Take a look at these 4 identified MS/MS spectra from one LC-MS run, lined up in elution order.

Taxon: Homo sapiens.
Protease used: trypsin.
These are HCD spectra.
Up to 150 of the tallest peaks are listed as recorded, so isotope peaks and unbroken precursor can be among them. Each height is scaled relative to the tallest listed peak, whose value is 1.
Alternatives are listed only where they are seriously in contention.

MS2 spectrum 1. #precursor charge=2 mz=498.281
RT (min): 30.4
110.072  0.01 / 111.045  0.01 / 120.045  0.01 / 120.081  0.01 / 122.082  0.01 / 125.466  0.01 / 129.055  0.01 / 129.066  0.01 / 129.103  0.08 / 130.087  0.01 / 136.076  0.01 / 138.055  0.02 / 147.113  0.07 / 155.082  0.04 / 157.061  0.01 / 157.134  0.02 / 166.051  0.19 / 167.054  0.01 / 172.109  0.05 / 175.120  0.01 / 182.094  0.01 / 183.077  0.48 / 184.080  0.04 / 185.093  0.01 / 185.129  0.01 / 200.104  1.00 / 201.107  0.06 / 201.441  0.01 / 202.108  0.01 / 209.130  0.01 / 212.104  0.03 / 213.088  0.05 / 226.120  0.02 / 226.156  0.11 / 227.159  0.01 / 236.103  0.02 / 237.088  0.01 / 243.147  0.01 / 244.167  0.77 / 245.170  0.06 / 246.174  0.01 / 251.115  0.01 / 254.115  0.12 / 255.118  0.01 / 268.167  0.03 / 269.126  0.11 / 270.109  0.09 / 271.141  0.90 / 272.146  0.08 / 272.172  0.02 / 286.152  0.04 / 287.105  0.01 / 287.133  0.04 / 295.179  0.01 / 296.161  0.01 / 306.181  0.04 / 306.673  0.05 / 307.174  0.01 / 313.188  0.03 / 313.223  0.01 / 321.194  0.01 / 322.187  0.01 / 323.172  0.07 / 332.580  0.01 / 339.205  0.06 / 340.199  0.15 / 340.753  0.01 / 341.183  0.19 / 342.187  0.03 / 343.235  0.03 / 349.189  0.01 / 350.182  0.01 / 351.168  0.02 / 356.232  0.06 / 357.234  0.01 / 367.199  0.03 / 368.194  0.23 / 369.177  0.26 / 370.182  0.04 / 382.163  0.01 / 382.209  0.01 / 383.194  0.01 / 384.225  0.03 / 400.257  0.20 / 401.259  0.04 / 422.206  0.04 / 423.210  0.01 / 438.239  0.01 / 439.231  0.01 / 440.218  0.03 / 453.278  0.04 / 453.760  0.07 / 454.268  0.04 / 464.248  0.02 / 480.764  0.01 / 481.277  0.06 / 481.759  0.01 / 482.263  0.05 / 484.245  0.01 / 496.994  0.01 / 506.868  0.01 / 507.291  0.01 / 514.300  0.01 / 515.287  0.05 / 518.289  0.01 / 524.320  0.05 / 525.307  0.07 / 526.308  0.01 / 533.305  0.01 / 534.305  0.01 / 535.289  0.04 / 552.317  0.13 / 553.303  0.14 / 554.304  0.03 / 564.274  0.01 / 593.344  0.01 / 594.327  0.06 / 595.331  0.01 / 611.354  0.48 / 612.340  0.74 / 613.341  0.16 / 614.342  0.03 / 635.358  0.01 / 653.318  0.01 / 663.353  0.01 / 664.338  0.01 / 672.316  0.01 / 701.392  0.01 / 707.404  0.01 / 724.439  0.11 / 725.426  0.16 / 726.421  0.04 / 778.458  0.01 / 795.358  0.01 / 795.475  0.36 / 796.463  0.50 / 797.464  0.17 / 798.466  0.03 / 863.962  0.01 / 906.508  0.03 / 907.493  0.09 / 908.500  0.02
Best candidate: AQALPN[+0.9840]GVPK
Confidence: firm, 99%
Other candidates: nothing close
Modifications: deamidation on N6
Explained intensity: 66%
Fragment matches: 129.103 -> y1-H2O, 130.087 -> y1-NH3, 147.113 -> y1, 157.134 -> AL-CO internal, 172.109 -> a2, 182.094 -> b2-H2O, 183.077 -> b2-NH3, 184.080 -> b2-NH3 13C, 185.093 -> PN[+0.9840]-CO internal, 185.129 -> AL internal, 200.104 -> b2, 201.107 -> b2 13C, 202.108 -> b2 13C2, 213.088 -> PN[+0.9840] internal, 226.156 -> y2-H2O, 227.159 -> y2-H2O 13C, 243.147 -> a3, 244.167 -> y2, 245.170 -> y2 13C, 246.174 -> y2 13C2, 254.115 -> b3-NH3, 255.118 -> b3-NH3 13C, 270.109 -> PN[+0.9840]G internal, 271.141 -> b3, 272.146 -> b3 13C, 306.673 -> y6 2+, 307.174 -> y6 2+ 13C, 313.188 -> QAL internal, 343.235 -> y3, 356.232 -> a4, 357.234 -> a4 13C, 367.199 -> b4-NH3, 369.177 -> PN[+0.9840]GV internal, 370.182 -> PN[+0.9840]GV internal 13C, 383.194 -> LPN[+0.9840]G internal, 384.225 -> b4, 400.257 -> y4, 401.259 -> y4 13C, 464.248 -> b5-NH3, 481.277 -> b5, 515.287 -> y5, 612.340 -> y6, 613.341 -> y6 13C, 614.342 -> y6 13C2, 725.426 -> y7, 796.463 -> y8, 797.464 -> y8 13C, 798.466 -> y8 13C2, 907.493 -> y9-NH3, 908.500 -> y9-NH3 13C

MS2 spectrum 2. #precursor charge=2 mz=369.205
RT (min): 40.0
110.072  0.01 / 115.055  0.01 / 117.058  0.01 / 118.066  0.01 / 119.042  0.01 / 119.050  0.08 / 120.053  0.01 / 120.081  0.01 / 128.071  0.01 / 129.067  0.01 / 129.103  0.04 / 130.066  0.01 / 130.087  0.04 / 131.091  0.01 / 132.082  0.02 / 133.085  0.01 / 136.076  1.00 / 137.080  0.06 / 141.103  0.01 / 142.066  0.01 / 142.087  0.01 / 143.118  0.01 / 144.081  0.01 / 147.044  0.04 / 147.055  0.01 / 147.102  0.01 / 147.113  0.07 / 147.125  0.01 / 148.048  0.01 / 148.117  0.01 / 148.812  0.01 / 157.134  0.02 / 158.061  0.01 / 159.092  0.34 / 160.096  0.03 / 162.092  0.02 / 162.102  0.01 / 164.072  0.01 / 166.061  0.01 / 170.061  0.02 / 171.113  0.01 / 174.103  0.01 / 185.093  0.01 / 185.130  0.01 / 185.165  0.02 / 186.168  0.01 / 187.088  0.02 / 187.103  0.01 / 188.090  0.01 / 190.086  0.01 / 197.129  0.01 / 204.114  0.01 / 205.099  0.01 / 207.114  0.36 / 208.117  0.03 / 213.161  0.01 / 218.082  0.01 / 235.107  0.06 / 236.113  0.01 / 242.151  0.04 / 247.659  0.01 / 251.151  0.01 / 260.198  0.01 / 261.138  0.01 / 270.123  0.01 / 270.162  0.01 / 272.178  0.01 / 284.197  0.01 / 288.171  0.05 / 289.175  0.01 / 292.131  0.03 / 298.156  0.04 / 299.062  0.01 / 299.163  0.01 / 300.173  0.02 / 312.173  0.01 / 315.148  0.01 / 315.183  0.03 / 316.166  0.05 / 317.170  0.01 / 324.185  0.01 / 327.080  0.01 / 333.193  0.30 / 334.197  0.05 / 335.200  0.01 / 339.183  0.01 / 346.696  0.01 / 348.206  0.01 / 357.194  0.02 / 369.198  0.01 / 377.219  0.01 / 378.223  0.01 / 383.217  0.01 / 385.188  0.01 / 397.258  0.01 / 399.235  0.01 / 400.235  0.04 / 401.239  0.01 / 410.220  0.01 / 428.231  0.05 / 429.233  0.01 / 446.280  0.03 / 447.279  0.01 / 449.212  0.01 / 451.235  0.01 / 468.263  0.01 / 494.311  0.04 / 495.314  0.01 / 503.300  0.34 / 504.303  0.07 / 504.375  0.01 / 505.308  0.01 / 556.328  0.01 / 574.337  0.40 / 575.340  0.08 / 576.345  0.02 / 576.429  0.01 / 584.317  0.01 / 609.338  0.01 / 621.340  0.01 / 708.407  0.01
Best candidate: YAGLWK
Confidence: firm, 98%
Other candidates: nothing close
Modifications: none
Explained intensity: 84%
Fragment matches: 129.067 -> AG internal, 129.103 -> y1-H2O, 130.087 -> y1-NH3, 131.091 -> y1-NH3 13C, 136.076 -> imm(Y), 137.080 -> imm(Y) 13C, 143.118 -> GL-CO internal, 147.113 -> y1, 148.117 -> y1 13C, 159.092 -> imm(W), 160.096 -> imm(W) 13C, 171.113 -> GL internal, 207.114 -> a2, 208.117 -> a2 13C, 235.107 -> b2, 236.113 -> b2 13C, 242.151 -> AGL internal, 272.178 -> LW-CO internal, 292.131 -> b3, 300.173 -> LW internal, 315.183 -> y2-H2O, 316.166 -> y2-NH3, 317.170 -> y2-NH3 13C, 333.193 -> y2, 334.197 -> y2 13C, 335.200 -> y2 13C2, 357.194 -> GLW internal, 428.231 -> AGLW internal, 429.233 -> AGLW internal 13C, 446.280 -> y3, 503.300 -> y4, 504.303 -> y4 13C, 505.308 -> y4 13C2, 574.337 -> y5, 575.340 -> y5 13C, 576.345 -> y5 13C2

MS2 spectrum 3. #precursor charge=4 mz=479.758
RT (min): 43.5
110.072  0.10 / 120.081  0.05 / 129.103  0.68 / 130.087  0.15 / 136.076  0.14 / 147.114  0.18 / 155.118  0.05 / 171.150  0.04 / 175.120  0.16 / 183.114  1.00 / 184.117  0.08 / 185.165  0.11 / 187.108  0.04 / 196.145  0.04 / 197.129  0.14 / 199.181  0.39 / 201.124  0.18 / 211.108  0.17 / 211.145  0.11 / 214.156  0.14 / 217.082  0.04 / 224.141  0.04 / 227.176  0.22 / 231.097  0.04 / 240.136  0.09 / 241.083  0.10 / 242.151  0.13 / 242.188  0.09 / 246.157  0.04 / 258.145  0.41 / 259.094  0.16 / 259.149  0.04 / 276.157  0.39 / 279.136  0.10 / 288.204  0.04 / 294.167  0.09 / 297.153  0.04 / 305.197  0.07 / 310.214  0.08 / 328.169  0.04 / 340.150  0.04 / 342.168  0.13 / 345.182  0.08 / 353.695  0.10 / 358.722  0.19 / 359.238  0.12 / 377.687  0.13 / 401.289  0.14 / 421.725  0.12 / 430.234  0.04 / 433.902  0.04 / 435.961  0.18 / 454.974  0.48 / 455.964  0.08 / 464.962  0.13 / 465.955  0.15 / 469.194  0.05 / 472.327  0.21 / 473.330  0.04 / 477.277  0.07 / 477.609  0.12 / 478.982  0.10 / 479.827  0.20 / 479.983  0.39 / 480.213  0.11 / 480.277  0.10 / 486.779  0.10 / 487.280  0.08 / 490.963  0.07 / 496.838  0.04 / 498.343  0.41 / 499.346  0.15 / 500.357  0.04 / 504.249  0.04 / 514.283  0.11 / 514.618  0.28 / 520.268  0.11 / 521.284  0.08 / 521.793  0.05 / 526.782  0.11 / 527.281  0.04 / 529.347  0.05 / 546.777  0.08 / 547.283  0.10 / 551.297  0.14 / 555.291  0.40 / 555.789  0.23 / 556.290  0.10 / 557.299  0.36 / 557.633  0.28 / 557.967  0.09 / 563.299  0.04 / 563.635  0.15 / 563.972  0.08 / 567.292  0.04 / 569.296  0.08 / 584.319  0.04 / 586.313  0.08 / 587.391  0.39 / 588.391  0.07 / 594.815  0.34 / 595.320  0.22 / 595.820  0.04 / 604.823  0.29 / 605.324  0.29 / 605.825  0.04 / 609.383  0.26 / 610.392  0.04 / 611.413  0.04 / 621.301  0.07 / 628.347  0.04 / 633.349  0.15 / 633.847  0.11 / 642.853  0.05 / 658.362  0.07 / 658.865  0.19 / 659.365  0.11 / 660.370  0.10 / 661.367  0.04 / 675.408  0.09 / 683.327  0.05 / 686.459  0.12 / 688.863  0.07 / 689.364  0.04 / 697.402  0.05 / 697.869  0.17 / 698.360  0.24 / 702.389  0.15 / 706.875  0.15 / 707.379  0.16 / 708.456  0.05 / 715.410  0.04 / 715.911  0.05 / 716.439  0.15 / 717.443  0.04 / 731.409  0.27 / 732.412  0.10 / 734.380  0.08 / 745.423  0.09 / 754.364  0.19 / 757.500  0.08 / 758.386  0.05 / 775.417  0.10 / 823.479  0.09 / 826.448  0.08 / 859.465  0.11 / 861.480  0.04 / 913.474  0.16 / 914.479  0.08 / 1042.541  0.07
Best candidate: EVEELKSELQAIRDEK
Confidence: firm, 99%
Other candidates: nothing close
Modifications: none
Explained intensity: 23%
Fragment matches: 129.103 -> y1-H2O, 130.087 -> y1-NH3, 147.114 -> y1, 201.124 -> a2, 211.108 -> b2-H2O, 258.145 -> y2-H2O, 259.149 -> y2-H2O 13C, 276.157 -> y2, 340.150 -> b3-H2O, 421.725 -> y7-NH3 2+, 430.234 -> y7 2+, 469.194 -> b4-H2O, 477.277 -> y12 3+, 477.609 -> y12 3+ 13C, 486.779 -> y8 2+, 487.280 -> y8 2+ 13C, 520.268 -> b9-H2O 2+, 547.283 -> y4, 551.297 -> y9 2+, 563.299 -> y14 3+, 594.815 -> y10 2+, 595.320 -> y10 2+ 13C, 595.820 -> y10 2+ 13C2, 658.865 -> y11 2+, 659.365 -> y11 2+ 13C, 715.410 -> y12 2+, 715.911 -> y12 2+ 13C, 731.409 -> y6, 732.412 -> y6 13C, 859.465 -> y7

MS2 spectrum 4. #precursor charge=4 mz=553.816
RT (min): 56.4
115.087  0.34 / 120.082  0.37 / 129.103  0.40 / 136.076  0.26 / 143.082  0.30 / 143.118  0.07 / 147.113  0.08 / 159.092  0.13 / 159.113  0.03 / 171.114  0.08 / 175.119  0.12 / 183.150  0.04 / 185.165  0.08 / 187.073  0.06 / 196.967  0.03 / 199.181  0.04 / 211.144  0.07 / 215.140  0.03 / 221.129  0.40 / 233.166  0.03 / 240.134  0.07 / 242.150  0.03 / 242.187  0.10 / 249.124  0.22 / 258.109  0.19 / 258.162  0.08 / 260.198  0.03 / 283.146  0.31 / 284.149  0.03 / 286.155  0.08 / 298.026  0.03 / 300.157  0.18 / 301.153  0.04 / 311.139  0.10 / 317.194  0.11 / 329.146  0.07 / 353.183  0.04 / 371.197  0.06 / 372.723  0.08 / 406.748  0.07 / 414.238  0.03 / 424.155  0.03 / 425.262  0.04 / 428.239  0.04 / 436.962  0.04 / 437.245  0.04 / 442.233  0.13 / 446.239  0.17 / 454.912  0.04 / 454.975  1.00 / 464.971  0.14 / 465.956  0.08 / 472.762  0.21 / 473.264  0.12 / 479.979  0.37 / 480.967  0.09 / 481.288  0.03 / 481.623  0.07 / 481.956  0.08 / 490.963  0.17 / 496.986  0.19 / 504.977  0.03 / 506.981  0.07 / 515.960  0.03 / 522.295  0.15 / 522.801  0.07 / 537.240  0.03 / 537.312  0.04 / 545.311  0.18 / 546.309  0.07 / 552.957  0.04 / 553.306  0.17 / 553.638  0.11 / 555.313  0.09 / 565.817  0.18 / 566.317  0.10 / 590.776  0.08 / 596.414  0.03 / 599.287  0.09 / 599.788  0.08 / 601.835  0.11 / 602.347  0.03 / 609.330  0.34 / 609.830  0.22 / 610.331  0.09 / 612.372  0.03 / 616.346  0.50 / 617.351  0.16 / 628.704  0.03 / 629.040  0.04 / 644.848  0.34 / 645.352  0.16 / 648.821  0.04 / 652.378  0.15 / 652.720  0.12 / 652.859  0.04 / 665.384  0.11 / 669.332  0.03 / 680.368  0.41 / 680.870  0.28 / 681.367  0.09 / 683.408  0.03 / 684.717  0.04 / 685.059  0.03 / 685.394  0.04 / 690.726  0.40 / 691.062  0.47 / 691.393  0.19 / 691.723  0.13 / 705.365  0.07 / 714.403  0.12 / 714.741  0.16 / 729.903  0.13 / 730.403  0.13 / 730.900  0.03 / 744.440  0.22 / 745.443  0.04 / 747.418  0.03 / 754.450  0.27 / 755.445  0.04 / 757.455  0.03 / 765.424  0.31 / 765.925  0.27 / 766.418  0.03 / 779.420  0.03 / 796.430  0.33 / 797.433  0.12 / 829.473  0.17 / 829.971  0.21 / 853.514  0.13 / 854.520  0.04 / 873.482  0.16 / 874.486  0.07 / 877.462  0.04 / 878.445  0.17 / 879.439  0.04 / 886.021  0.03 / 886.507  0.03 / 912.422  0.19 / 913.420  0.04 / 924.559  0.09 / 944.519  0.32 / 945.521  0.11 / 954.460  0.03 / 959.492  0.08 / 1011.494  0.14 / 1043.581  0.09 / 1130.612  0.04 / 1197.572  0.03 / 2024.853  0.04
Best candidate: AADALLKAVAASSVAEKAVEAAR
Confidence: firm, 99%
Other candidates: nothing close
Modifications: none
Explained intensity: 56%
Fragment matches: 115.087 -> a2, 143.082 -> b2, 143.118 -> AV-CO internal, 171.114 -> AV internal, 175.119 -> y1, 187.073 -> AD internal, 242.150 -> AVA internal, 242.187 -> LK internal, 258.109 -> b3, 300.157 -> y6-NH3 2+, 301.153 -> a4, 311.139 -> b4-H2O, 317.194 -> y3, 329.146 -> b4, 371.197 -> ADAL internal, 372.723 -> y7 2+, 414.238 -> a5, 428.239 -> y8-H2O 2+, 437.245 -> y8 2+, 442.233 -> b5, 446.239 -> y4, 472.762 -> y9 2+, 473.264 -> y9 2+ 13C, 522.295 -> y10 2+, 522.801 -> y10 2+ 13C, 537.312 -> b6-H2O, 545.311 -> y5, 546.309 -> y5 13C, 565.817 -> y11 2+, 566.317 -> y11 2+ 13C, 609.330 -> y12 2+, 609.830 -> y12 2+ 13C, 610.331 -> y12 2+ 13C2, 616.346 -> y6, 617.351 -> y6 13C, 628.704 -> y19 3+, 629.040 -> y19 3+ 13C, 644.848 -> y13 2+, 645.352 -> y13 2+ 13C, 652.378 -> y20 3+, 680.368 -> y14 2+, 680.870 -> y14 2+ 13C, 681.367 -> y14 2+ 13C2, 683.408 -> b7, 690.726 -> y21 3+, 691.062 -> y21 3+ 13C, 691.393 -> y21 3+ 13C2, 691.723 -> y21 3+ 13C3, 714.403 -> y22 3+, 714.741 -> y22 3+ 13C, 729.903 -> y15 2+, 730.403 -> y15 2+ 13C, 730.900 -> y15 2+ 13C2, 744.440 -> y7, 745.443 -> y7 13C, 754.450 -> b8, 765.424 -> y16 2+, 765.925 -> y16 2+ 13C, 829.473 -> y17 2+, 829.971 -> y17 2+ 13C, 853.514 -> b9, 854.520 -> b9 13C, 873.482 -> y8, 874.486 -> y8 13C, 886.021 -> y18 2+, 924.559 -> b10, 944.519 -> y9, 945.521 -> y9 13C, 1043.581 -> y10, 1130.612 -> y11